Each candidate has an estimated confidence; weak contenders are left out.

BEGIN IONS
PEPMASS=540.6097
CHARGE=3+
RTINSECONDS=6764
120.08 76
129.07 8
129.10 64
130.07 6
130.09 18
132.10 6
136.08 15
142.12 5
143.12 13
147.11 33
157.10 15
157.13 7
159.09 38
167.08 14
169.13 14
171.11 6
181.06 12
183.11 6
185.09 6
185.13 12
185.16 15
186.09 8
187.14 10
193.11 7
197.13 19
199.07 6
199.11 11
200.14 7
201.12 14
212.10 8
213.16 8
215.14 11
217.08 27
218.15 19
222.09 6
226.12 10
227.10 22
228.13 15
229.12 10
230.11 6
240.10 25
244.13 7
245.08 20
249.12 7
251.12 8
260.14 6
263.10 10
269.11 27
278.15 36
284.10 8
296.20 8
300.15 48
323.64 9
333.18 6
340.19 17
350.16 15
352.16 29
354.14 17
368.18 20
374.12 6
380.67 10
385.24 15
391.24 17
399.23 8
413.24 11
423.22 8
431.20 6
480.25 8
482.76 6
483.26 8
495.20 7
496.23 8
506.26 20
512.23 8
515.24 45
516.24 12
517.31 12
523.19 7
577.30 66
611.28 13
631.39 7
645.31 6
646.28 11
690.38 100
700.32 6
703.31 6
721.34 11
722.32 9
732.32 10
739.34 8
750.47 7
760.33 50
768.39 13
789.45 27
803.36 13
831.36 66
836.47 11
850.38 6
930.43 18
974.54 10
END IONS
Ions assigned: [(147.11, "y1 +K"), (278.15, "y2 +M"), (391.24, "y3 +I"), (506.26, "y4 +D"), (577.30, "y5 +A"), (690.38, "y6 +L"), (789.45, "y7 +V"), (974.54, "y10 +GGA"), (269.11, "b2 +HM"), (368.18, "b3 +V"), (515.24, "b4 +F"), (646.28, "b5 +M"), (323.64, "b5^2+"), (703.31, "b6 +G"), (352.16, "b6^2+"), (760.33, "b7 +G"), (380.67, "b7^2+"), (831.36, "b8 +A"), (930.43, "b9 +V"), (129.10, "y1-H2O"), (130.09, "y1-NH3"), (260.14, "y2-H2O"), (350.16, "b3-H2O"), (249.12, "b4-H2O^2+"), (803.36, "a8"), (129.07, "internal GA"), (143.12, "internal AV-CO"), (157.13, "internal LA-CO"), (171.11, "internal AV"), (185.13, "internal LA"), (185.16, "internal VL-CO"), (186.09, "internal GGA"), (201.12, "internal DI-CO"), (213.16, "internal VL"), (228.13, "internal GAV"), (229.12, "internal DI"), (300.15, "internal LAD"), (399.23, "internal VLAD"), (413.24, "internal LADI"), (431.20, "internal ADIM"), (120.08, "immonium F")]
Rank 1: HMVFMGGAVLADIMK (0.99)
Modified residues: none
Formula: C72H118N18O18S3
Precursor error: +2.4 ppm
Share of listed intensity explained: 61%
Bonds covered: 13 of 14
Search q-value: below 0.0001
From protein: Uncharacterized protein (NEMVEDRAFT_v1g186733, A7S7W1)
Position in protein: 352-366
Precursor neutral mass: 1618.807 Da

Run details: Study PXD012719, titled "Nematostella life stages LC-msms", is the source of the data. The sample was sourced from Nematostella vectensis. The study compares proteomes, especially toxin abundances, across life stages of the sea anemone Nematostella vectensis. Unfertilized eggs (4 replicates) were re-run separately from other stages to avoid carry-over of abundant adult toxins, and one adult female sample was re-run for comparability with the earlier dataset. The proteins underwent trypsin digestion. The spectra come from Q Exactive, and fragmentation was by HCD.